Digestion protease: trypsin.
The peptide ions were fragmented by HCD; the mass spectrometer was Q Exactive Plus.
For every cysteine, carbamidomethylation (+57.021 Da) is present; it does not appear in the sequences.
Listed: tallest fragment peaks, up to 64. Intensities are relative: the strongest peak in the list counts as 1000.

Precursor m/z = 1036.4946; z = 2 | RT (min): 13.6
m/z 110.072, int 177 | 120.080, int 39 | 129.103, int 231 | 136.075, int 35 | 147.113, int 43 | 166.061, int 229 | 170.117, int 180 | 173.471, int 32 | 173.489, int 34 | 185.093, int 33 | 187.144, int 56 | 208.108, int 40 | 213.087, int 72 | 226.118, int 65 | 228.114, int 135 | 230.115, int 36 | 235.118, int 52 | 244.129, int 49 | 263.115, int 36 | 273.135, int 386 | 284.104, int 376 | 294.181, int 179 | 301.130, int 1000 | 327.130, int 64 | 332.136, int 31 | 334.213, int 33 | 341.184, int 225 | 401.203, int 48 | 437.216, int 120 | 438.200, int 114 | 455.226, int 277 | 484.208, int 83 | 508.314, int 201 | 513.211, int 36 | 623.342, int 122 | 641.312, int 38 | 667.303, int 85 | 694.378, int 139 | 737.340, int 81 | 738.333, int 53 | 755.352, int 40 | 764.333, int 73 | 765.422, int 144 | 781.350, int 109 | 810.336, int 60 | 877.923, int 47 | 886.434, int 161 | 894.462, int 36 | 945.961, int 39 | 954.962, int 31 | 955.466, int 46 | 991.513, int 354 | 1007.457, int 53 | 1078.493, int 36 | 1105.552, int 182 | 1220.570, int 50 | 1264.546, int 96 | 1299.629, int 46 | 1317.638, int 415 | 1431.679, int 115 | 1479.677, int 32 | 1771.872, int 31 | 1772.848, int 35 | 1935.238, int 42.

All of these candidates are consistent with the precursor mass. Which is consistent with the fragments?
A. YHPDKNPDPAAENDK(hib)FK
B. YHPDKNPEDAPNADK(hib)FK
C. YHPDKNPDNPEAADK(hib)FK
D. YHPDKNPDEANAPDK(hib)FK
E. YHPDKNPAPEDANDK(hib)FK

Option C.

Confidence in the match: 0.90
Peak assignments: 147.113 = y(1) +K; 294.181 = y(2) +F; 508.314 = y(3) +K(hib); 623.342 = y(4) +D; 694.378 = y(5) +A; 765.422 = y(6) +A; 894.462 = y(7) +E; 991.513 = y(8) +P; 1105.552 = y(9) +N; 1220.570 = y(10) +D; 1317.638 = y(11) +P; 1431.679 = y(12) +N; 1771.872 = y(15) +PDK; 886.434 = y(15)++; 954.962 = y(16)++ +H; 301.130 = b(2) +YH; 513.211 = b(4) +PD; 641.312 = b(5) +K; 755.352 = b(6) +N; 129.103 = y(1)-H2O; 1299.629 = y(11)-H2O; 877.923 = y(15)-NH3++; 945.961 = y(16)-H2O++; 737.340 = b(6)-H2O; 738.333 = b(6)-NH3; 273.135 = a(2); 185.093 = internal PD-CO; 213.087 = internal PD; 235.118 = internal HP; 244.129 = internal DK; 327.130 = internal NPD; 341.184 = internal PDK; 401.203 = internal ADK(hib); 455.226 = internal PDKN; 484.208 = internal PEAAD; 667.303 = internal PDKNPD; 110.072 = imm. H; 120.080 = imm. F; 136.075 = imm. Y; 955.466 = y(16)++ isotope